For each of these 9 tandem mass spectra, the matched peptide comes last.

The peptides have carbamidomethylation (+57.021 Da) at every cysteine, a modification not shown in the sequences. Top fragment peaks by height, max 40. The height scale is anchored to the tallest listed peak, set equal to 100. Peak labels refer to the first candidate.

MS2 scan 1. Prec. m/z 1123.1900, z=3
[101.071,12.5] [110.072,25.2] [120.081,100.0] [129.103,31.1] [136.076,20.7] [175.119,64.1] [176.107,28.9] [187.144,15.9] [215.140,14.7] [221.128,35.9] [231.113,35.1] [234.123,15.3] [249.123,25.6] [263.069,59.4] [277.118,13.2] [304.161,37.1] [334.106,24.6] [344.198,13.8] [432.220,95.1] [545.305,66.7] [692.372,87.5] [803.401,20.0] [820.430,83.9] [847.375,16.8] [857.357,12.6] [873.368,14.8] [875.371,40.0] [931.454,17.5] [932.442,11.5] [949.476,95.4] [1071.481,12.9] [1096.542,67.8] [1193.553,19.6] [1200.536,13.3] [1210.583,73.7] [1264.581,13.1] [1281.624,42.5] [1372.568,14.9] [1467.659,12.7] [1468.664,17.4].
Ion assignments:
m/z 101.071: immonium Q
m/z 110.072: immonium H
m/z 120.081: immonium F
m/z 129.103: a1
m/z 175.119: y1
m/z 187.144: int. TL-CO
m/z 215.140: int. TL
m/z 221.128: int. FT-CO
m/z 231.113: int. FT-H2O
m/z 249.123: int. FT
m/z 277.118: int. FE
m/z 304.161: y2
m/z 432.220: y3
m/z 545.305: y4
m/z 692.372: y5
m/z 803.401: y6-NH3
m/z 820.430: y6
m/z 931.454: y7-H2O
m/z 932.442: y7-NH3
m/z 949.476: y7
m/z 1096.542: y8
m/z 1193.553: y9-NH3
m/z 1210.583: y9
m/z 1281.624: y10
Rank 1: [+43.0058]-LKFTLDCTHPVEDGIMDAANFEQFLQER [85%]
Modifications: carbamylation on the N-terminus | Elemental formula: C147H223N39O48S2 | Share of listed intensity explained: 77% | Measured neutral mass: 3366.548 Da | Residues the ladder does not order: L1-A18

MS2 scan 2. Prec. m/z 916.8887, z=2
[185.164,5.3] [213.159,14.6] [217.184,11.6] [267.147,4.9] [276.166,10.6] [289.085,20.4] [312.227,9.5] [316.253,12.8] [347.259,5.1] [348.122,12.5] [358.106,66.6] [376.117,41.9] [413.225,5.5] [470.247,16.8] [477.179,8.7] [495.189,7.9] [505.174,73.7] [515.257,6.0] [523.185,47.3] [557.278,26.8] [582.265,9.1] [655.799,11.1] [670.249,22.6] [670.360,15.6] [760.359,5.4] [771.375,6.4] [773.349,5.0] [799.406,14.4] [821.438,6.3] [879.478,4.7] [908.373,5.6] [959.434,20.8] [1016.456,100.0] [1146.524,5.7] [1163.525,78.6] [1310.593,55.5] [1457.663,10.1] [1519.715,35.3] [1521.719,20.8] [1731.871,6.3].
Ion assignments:
m/z 276.166: y2
m/z 289.085: b2
m/z 348.122: a3
m/z 358.106: b3-H2O
m/z 376.117: b3
m/z 413.225: y3
m/z 470.247: y4
m/z 495.189: a4
m/z 505.174: b4-H2O
m/z 523.185: b4
m/z 557.278: y5
m/z 582.265: y10++
m/z 655.799: y11++
m/z 670.249: b5
m/z 670.360: y6
m/z 799.406: y7
m/z 908.373: p-NH3++
m/z 959.434: y8
m/z 1016.456: y9
m/z 1163.525: y10
m/z 1310.593: y11
m/z 1457.663: y12
Rank 1: [+42.0106]-MDSFFFGCELSGHTR [99%]
Modifications: acetylation on the N-terminus | Elemental formula: C80H113N21O25S2 | Share of listed intensity explained: 79% | Measured neutral mass: 1831.763 Da | Residues the ladder does not order: M1-D2, T14-R15

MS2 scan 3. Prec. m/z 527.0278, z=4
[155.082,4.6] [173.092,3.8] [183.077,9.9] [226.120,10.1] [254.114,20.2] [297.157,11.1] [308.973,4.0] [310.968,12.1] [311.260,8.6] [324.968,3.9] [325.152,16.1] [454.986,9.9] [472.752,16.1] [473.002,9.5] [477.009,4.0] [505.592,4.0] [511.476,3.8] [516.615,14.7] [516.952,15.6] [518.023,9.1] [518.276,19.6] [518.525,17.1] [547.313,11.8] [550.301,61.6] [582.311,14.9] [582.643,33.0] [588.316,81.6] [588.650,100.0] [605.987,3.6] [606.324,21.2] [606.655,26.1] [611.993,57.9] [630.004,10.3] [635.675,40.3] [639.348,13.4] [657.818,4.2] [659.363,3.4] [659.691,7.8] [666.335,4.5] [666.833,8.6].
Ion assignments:
m/z 155.082: int. PG
m/z 173.092: a2
m/z 183.077: b2-H2O
m/z 254.114: b3-H2O
m/z 325.152: b4-H2O
m/z 477.009: y18++++
m/z 516.615: y14+++
m/z 516.952: y14+++ 13C
m/z 547.313: y10++
m/z 550.301: y15+++
m/z 582.311: y11-NH3++
m/z 588.316: y16+++
m/z 588.650: y16+++ 13C
m/z 611.993: y17+++
m/z 635.675: y18+++
m/z 639.348: y12++
m/z 659.363: y19+++
Rank 1: EAAANTNRPSPGGHERKLVT [90%]
Modifications: none | Elemental formula: C87H145N31O30 | Share of listed intensity explained: 65% | Measured neutral mass: 2104.082 Da | Residues the ladder does not order: N7-R8, P9-S10, P11-T20

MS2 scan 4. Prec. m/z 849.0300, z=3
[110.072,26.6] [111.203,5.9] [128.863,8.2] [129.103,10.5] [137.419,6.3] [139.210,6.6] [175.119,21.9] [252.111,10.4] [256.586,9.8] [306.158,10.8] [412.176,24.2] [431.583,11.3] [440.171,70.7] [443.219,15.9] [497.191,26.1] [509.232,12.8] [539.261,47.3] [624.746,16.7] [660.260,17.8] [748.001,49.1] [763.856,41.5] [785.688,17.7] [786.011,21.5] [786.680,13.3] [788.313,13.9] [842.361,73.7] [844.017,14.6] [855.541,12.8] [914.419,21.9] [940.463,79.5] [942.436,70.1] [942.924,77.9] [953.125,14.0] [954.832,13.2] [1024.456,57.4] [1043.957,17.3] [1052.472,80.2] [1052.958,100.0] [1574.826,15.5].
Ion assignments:
m/z 110.072: immonium H
m/z 175.119: y1
m/z 252.111: int. GGH
m/z 306.158: y2
m/z 443.219: y3
m/z 539.261: y9++
m/z 763.856: y14++
m/z 940.463: y8
m/z 942.436: y19++
m/z 1043.957: y21-NH3++
m/z 1052.472: y21++
Rank 1: [+43.0058]-M[+15.9949]GGHGYGGAGDASSGFHGGHFVHMR [90%]
Modifications: carbamylation on the N-terminus and oxidation on M1 | Elemental formula: C107H149N37O33S2 | Share of listed intensity explained: 36% | Measured neutral mass: 2544.068 Da | Residues the ladder does not order: M1-H4, G5-Y6, G7-D11, A12-F16, G18-V22

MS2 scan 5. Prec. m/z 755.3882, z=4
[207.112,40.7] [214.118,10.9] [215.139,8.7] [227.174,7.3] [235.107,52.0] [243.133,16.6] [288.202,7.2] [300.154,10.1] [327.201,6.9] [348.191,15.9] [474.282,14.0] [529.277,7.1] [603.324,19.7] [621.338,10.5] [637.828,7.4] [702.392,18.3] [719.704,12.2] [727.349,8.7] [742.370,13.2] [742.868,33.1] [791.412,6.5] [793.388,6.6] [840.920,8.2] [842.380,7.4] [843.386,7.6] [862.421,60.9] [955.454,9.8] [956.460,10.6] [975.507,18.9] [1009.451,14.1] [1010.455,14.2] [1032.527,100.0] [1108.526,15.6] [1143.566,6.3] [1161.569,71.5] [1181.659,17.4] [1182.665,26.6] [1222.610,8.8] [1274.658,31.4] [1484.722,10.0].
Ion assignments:
m/z 215.139: int. LE-CO
m/z 235.107: b3-NH3++
m/z 243.133: int. LE
m/z 288.202: y2
m/z 300.154: int. LEG
m/z 348.191: int. AYL
m/z 474.282: y3
m/z 603.324: y4
m/z 637.828: y10++
m/z 702.392: y5
m/z 719.704: b18+++
m/z 791.412: b13++
m/z 862.421: y6
m/z 975.507: y7
m/z 1032.527: y8
m/z 1143.566: y9-H2O
m/z 1161.569: y9
m/z 1274.658: y10
Rank 1: [+42.0106]-KWEAAREAEQLRAYLEGLCVEWLR [90%]
Modifications: acetylation on the N-terminus | Elemental formula: C135H208N38O39S | Share of listed intensity explained: 62% | Measured neutral mass: 3017.524 Da | Residues the ladder does not order: K1-A13, L23-R24

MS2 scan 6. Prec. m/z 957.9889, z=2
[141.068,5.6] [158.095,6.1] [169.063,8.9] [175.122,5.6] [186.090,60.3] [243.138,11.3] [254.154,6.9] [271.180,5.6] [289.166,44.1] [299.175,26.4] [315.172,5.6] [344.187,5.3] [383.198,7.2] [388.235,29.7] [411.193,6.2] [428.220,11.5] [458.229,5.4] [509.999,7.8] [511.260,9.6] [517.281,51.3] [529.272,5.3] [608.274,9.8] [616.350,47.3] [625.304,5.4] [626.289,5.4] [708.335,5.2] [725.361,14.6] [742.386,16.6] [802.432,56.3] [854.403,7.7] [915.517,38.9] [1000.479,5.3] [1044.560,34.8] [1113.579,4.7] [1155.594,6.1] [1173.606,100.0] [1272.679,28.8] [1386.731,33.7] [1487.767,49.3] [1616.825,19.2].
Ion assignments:
m/z 158.095: a2
m/z 169.063: b2-NH3
m/z 175.122: y1
m/z 186.090: b2
m/z 243.138: int. LE
m/z 271.180: a3
m/z 289.166: y3
m/z 299.175: b3
m/z 315.172: int. TNV
m/z 344.187: int. LET
m/z 388.235: y4
m/z 411.193: b4-NH3
m/z 428.220: b4
m/z 458.229: int. NLET
m/z 511.260: b5-H2O
m/z 517.281: y5
m/z 529.272: b5
m/z 616.350: y6
m/z 625.304: b6-H2O
m/z 626.289: b6-NH3
m/z 725.361: b7-NH3
m/z 742.386: b7
m/z 802.432: y7
m/z 854.403: b8-NH3
m/z 915.517: y8
m/z 1000.479: b9
m/z 1044.560: y9
m/z 1155.594: y10-H2O
m/z 1173.606: y10
m/z 1272.679: y11
m/z 1386.731: y12
m/z 1487.767: y13
m/z 1616.825: y14
Rank 1: ANLETNVEELWVEVGGR [99%]
Modifications: none | Elemental formula: C83H131N23O29 | Share of listed intensity explained: 94% | Measured neutral mass: 1913.963 Da | Residues the ladder does not order: A1-N2

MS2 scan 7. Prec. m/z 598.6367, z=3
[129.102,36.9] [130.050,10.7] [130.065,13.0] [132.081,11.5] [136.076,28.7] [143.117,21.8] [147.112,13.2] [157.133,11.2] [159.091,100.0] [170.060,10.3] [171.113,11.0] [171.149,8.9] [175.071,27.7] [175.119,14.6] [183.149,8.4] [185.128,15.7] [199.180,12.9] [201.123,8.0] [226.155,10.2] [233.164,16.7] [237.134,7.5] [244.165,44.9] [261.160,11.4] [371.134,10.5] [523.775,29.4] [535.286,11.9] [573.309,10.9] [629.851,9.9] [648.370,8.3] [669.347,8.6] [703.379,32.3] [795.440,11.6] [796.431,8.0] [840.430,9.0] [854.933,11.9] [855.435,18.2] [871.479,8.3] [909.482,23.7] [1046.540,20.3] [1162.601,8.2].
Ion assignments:
m/z 129.102: y1-H2O
m/z 136.076: immonium Y
m/z 147.112: y1
m/z 159.091: immonium W
m/z 175.071: a2
m/z 226.155: y2-H2O
m/z 233.164: int. FL-CO
m/z 237.134: int. VH
m/z 244.165: y2
m/z 261.160: int. FL
m/z 371.134: b3-H2O
m/z 523.775: y8++
m/z 535.286: y4
m/z 573.309: y9++
m/z 629.851: y10++
m/z 648.370: y5
m/z 703.379: y11++
m/z 795.440: y6
m/z 796.431: y12++
m/z 909.482: y7
m/z 1046.540: y8
Rank 1: DSWFLVHNFLYQPK [99%]
Modifications: none | Elemental formula: C88H120N20O21 | Share of listed intensity explained: 68% | Measured neutral mass: 1792.888 Da | Residues the ladder does not order: D1-S2, Y11-Q12

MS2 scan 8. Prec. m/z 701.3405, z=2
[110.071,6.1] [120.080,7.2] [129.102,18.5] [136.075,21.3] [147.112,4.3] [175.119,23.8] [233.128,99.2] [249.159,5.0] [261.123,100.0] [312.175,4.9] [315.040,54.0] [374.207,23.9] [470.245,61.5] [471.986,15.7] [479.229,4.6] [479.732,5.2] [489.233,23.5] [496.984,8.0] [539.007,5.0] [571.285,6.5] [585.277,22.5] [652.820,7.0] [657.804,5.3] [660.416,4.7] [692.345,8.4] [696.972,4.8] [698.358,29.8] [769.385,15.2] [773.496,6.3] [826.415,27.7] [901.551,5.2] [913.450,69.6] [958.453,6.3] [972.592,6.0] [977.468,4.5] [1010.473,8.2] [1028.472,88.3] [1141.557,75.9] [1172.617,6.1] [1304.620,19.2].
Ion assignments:
m/z 110.071: immonium H
m/z 136.075: immonium Y
m/z 175.119: y1
m/z 233.128: a2
m/z 261.123: b2
m/z 312.175: y2
m/z 374.207: b3
m/z 470.245: y4
m/z 489.233: b4
m/z 571.285: y11++
m/z 585.277: y5
m/z 652.820: y12++
m/z 698.358: y6
m/z 769.385: y7
m/z 826.415: y8
m/z 913.450: y9
m/z 1010.473: y10-H2O
m/z 1028.472: y10
m/z 1141.557: y11
m/z 1304.620: y12
Rank 1: PYLDSGALDGTHR [99%]
Modifications: none | Elemental formula: C60H92N18O21 | Share of listed intensity explained: 80% | Measured neutral mass: 1400.666 Da | Residues the ladder does not order: G10-T11

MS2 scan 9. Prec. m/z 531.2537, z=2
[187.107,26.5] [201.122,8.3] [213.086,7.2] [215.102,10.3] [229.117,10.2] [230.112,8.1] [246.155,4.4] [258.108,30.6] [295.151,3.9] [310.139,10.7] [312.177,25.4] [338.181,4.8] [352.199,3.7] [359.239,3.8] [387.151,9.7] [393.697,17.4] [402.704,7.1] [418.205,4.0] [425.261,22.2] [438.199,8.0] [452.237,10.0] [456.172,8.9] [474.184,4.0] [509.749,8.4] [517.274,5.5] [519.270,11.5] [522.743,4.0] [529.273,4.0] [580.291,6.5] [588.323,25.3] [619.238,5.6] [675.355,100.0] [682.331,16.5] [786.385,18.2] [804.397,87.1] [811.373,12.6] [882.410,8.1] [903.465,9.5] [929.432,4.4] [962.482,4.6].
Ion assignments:
m/z 201.122: int. VE-CO
m/z 229.117: int. VE
m/z 230.112: a2
m/z 258.108: b2
m/z 295.151: y2-NH3
m/z 312.177: y2
m/z 338.181: y5++
m/z 387.151: b3
m/z 393.697: y6-H2O++
m/z 402.704: y6++
m/z 425.261: y3
m/z 452.237: y7++
m/z 456.172: b4-H2O
m/z 474.184: b4
m/z 522.743: p-NH3++
m/z 588.323: y4
m/z 619.238: b5-H2O
m/z 675.355: y5
m/z 786.385: y6-H2O
m/z 804.397: y6
m/z 903.465: y7
Rank 1: [+43.0058]-DVESYIHR [99%]
Modifications: carbamylation on the N-terminus | Elemental formula: C45H68N14O16 | Share of listed intensity explained: 72% | Measured neutral mass: 1060.493 Da | Residues the ladder does not order: H7-R8

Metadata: Species: Homo sapiens. Frag. method: HCD.